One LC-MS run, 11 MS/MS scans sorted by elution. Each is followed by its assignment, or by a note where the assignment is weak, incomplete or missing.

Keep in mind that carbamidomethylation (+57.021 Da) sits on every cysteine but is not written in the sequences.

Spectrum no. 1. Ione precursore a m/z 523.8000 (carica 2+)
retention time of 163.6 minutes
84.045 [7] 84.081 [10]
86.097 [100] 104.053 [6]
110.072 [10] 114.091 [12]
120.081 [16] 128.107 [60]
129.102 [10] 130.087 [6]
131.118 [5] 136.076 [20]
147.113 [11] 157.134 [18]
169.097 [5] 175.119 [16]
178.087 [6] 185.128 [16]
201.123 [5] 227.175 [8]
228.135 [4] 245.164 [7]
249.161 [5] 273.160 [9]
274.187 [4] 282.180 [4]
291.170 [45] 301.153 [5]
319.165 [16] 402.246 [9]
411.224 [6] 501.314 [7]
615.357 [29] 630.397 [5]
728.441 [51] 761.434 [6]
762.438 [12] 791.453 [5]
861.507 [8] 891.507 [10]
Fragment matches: 175.119: y1, 402.246: y3, 501.314: y4, 615.357: y5, 728.441: y6, 891.507: y7, 319.165: b2, 301.153: b2-H2O, 128.107: a1, 291.170: a2, 228.135: int LN, 86.097: imm L/I, 136.076: imm Y
Match: [Acetyl]-LYLNVLNR, probability 0.99

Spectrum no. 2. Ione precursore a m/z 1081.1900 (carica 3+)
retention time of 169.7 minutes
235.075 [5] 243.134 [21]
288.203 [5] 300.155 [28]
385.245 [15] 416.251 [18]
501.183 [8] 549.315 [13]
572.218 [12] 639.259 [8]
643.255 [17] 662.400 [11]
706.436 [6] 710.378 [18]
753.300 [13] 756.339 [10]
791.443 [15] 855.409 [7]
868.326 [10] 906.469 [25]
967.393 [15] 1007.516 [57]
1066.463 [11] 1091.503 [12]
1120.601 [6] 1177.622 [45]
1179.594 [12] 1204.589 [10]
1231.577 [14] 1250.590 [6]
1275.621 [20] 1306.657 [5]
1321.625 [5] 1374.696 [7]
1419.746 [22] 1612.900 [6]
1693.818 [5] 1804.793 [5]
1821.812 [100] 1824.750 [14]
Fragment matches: 288.203: y2, 549.315: y4, 662.400: y5, 791.443: y6, 906.469: y7, 1007.516: y8, 1120.601: y9, 1177.622: y10, 1306.657: y11, 1419.746: y12, 710.378: y12²⁺, 300.155: int LEG
Match: [Carbamyl]-DVDEAYMNKVELESRLEGLTDEINFLR, probability 0.90

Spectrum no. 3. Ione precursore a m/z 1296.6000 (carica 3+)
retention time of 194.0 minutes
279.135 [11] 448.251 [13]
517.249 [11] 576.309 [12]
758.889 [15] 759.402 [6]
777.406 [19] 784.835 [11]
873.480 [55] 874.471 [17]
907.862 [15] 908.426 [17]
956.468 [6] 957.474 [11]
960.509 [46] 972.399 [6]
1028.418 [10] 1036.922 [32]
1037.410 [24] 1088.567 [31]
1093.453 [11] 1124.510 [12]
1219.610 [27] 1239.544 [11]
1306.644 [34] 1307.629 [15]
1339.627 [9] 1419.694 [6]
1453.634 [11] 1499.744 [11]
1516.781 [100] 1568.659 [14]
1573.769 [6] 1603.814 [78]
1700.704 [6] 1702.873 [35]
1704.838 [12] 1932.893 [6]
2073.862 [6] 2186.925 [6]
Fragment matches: 448.251: y4, 576.309: y5, 873.480: y8, 960.509: y9, 1088.567: y10, 1219.610: y11, 1306.644: y12, 1516.781: y14, 758.889: y14²⁺, 1603.814: y15, 1702.873: y16, 517.249: b5, 777.406: b7, 1124.510: b10, 1239.544: b11, 1453.634: b13, 1568.659: b14, 784.835: b14²⁺, 907.862: b16²⁺, 972.399: b17²⁺, 1036.922: b18²⁺, 1093.453: b19²⁺, 1499.744: y14-NH3, 759.402: b7-H2O, 1028.418: b18-NH3²⁺
Match: PNPAHFIMTDDVDDMDEEIVSPLSMQSPSLQSSVR, probability 0.99

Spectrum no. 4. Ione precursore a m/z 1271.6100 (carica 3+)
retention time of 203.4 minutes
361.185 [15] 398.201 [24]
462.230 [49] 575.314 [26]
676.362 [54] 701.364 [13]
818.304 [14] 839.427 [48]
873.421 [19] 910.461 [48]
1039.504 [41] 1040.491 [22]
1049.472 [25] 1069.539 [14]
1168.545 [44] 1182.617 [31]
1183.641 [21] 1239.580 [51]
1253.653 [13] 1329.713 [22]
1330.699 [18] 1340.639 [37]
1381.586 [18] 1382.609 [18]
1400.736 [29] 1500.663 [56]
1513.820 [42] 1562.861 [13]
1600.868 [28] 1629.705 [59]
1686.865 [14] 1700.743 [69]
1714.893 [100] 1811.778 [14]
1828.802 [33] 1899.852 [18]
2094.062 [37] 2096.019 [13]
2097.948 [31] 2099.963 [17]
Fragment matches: 361.185: y3, 462.230: y4, 575.314: y5, 676.362: y6, 839.427: y7, 910.461: y8, 1039.504: y9, 1168.545: y10, 1239.580: y11, 1340.639: y12, 1500.663: y13, 1629.705: y14, 1700.743: y15, 1828.802: y16, 1899.852: y17, 2097.948: y19, 1049.472: y19²⁺, 873.421: b8, 1069.539: b10, 1400.736: b13, 1513.820: b14, 1714.893: b16, 1811.778: y16-NH3, 2094.062: b20-H2O, 398.201: int PTAQ
Match: AMASINERPVIFALSNPTAQAECTAEEAYTLTEGR picked at isotope +1, probability 0.85

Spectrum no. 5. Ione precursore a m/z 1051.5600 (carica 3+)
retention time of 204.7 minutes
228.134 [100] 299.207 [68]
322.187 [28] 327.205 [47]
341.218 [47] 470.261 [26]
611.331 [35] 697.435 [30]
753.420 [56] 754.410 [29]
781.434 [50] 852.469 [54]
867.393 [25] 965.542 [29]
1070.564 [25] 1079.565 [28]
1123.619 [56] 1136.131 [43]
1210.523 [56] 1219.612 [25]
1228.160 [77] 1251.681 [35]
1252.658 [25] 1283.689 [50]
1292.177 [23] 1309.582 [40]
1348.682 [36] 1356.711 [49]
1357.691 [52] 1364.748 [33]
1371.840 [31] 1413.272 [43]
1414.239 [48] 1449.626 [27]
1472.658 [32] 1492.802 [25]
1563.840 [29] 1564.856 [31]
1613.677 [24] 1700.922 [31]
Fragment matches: 611.331: y5, 781.434: y7, 852.469: y8, 965.542: y9, 1251.681: y12, 1364.748: y13, 1492.802: y14, 1563.840: y15, 1700.922: y16, 1228.160: y23²⁺, 1292.177: y24²⁺, 1356.711: y25²⁺, 1413.272: y26²⁺, 228.134: b3, 327.205: b4, 754.410: b8, 1123.619: b11, 1070.564: y20-NH3²⁺, 1283.689: y24-NH3²⁺, 299.207: a4, 322.187: int LHA, 341.218: int GAVL, 470.261: int VLEQ, 1564.856: y15+i
Match: VGAVLEQGQLQNTLHAQLQSALAGLGHEIR picked at isotope +1, probability 0.90

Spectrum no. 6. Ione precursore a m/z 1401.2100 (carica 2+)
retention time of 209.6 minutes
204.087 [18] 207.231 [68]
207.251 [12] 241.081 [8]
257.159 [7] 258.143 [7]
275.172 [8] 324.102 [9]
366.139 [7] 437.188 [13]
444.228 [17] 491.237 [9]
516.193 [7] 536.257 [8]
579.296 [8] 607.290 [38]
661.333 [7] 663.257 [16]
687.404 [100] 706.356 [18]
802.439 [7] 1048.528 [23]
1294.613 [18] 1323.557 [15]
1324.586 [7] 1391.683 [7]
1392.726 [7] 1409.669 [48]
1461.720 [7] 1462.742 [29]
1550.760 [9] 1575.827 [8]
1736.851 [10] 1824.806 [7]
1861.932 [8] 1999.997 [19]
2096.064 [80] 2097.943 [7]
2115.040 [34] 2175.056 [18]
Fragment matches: 275.172: y2, 687.404: y6, 802.439: y7, 1861.932: y17, 2096.064: y19, 1048.528: y19²⁺, 324.102: b2, 437.188: b3, 536.257: b4, 607.290: b5, 706.356: b6, 1999.997: b18, 2115.040: b19, 257.159: y2-H2O, 258.143: y2-NH3, 661.333: b12-H2O²⁺, 579.296: a5, 1392.726: parent-NH3²⁺, 444.228: int CLVA
Match: YCLVAVPHGNDIASLFELDPTTLQK, probability 0.90

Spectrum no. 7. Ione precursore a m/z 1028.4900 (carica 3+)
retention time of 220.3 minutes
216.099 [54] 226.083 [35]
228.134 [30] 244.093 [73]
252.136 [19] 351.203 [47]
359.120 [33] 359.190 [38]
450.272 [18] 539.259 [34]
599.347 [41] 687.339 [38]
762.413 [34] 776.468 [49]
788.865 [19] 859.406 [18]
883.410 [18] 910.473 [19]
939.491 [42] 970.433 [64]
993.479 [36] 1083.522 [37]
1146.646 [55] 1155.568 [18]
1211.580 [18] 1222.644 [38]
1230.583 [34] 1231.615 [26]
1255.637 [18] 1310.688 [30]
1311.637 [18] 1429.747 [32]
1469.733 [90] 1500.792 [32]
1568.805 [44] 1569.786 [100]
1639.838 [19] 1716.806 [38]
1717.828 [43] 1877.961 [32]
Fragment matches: 359.190: y3, 883.410: y7, 970.433: y8, 1083.522: y9, 1230.583: y10, 1569.786: y13, 244.093: b2, 359.120: b3, 226.083: b2-H2O, 216.099: a2
Match: NEDSQ[Deamidated]SIVWVHAFPELFLSCLNHPDK, probability 0.50; alternatively NEDSQSIVWVHAFPELFLSCLNHPDK picked at isotope +1, probability 0.40
The extra dalton could be deamidation or an isotope peak.

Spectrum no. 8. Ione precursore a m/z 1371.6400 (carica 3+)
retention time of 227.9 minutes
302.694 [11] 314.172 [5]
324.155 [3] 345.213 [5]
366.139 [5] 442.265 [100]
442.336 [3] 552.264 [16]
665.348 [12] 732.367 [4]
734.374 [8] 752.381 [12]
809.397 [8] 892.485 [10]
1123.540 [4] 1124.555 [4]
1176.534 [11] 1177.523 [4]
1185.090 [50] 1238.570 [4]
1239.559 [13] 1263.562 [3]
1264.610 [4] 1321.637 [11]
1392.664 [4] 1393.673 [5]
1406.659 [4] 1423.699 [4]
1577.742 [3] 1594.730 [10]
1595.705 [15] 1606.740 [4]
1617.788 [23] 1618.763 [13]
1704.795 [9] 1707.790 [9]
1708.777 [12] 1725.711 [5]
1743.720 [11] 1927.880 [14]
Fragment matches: 345.213: y3, 442.265: y4, 892.485: y8, 1264.610: y12, 1321.637: y13, 1392.664: y14, 732.367: y15²⁺, 1617.788: y17, 809.397: y17²⁺, 1704.795: y18, 1185.090: y24²⁺, 1743.720: b16, 1725.711: b16-H2O, 324.155: int PPE, 552.264: int PPELD, 665.348: int PPELDI, 1393.673: y14+i
Match: GQEEGGGWDVEEDLELPPELDISPGAAGGAEDGFFVPPTK picked at isotope +1, probability 0.90

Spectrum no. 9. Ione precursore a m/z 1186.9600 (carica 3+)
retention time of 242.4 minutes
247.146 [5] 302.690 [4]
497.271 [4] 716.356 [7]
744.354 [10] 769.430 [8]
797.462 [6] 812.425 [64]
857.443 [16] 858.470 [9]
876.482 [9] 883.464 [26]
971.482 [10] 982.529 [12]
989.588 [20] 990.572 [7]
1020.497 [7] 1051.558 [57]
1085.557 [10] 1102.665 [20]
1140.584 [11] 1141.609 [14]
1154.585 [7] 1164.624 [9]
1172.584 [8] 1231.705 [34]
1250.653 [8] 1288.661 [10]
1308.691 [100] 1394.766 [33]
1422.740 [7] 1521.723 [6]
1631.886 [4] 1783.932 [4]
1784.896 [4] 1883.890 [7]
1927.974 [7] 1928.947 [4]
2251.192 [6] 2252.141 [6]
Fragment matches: 812.425: y8, 883.464: y9, 982.529: y10, 1140.584: y12, 1308.691: y14, 1631.886: y17, 876.482: b8, 989.588: b9, 1102.665: b10, 1231.705: b11, 1394.766: b12, 1783.932: b15, 1927.974: b17, 2251.192: b20, 1422.740: b27²⁺, 858.470: b8-H2O, 497.271: int PASAVA
Match: [Acetyl]-LLHINATALLEYPEYSGPLLPASAVAPGPSALDR, probability 0.90

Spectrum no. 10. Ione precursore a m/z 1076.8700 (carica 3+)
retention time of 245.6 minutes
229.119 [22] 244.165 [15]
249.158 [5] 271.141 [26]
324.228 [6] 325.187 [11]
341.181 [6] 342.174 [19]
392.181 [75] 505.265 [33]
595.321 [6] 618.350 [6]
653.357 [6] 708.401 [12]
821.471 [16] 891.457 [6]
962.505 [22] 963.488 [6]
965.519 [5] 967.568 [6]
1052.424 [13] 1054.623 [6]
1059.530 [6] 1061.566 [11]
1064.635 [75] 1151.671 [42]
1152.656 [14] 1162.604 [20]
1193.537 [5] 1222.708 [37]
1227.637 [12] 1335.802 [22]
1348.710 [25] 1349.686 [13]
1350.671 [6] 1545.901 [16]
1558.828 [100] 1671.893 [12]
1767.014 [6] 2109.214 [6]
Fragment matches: 891.457: y7, 962.505: y8, 1061.566: y9, 1162.604: y10, 1348.710: y11, 1558.828: y13, 1671.893: y14, 229.119: b2, 392.181: b3, 505.265: b4, 618.350: b5, 965.519: y16-NH3²⁺, 324.228: int IPI
Match: DLYLISQMDSDQFIPIWTVANMEEIKK picked at isotope +1, probability 0.75; alternatively DLYLISQ[Deamidated]MDSDQFIPIWTVANMEEIKK, probability 0.05; alternatively DLYLISQMDSDQ[Deamidated]FIPIWTVANMEEIKK, probability 0.05

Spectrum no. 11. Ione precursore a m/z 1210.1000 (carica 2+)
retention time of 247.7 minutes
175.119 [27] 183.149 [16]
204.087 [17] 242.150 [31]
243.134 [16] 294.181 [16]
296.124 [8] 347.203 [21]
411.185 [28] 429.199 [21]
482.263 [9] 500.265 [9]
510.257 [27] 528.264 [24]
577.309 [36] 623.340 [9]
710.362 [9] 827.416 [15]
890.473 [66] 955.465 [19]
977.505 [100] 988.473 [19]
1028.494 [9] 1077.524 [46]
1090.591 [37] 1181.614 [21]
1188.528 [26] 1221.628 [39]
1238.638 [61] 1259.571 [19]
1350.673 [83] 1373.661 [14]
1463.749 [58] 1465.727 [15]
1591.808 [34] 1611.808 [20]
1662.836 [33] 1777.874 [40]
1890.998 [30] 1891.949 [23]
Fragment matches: 175.119: y1, 347.203: y3, 890.473: y8, 977.505: y9, 1090.591: y10, 1221.628: y11, 1350.673: y12, 1463.749: y13, 1591.808: y14, 1662.836: y15, 1777.874: y16, 243.134: b2, 429.199: b4, 528.264: b5, 827.416: b8, 955.465: b9, 411.185: b4-H2O, 510.257: b5-H2O, 623.340: b6-H2O, 242.150: int QI
Match: ELADVLDAQIEMLSPFEAVATR picked at isotope +1, probability 0.90

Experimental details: The biological source of the sample is Homo sapiens. Recorded for this sample: strain: OVISE; material: cultured cells; genotype: ARID1A mutant with tet-inducible wild-type ARID1A; treatment: vehicle (DMSO); time: 96 h; medium: RPMI 1640 with 10% fetal calf serum. Enzyme: trypsin. How were the ions fragmented? By HCD.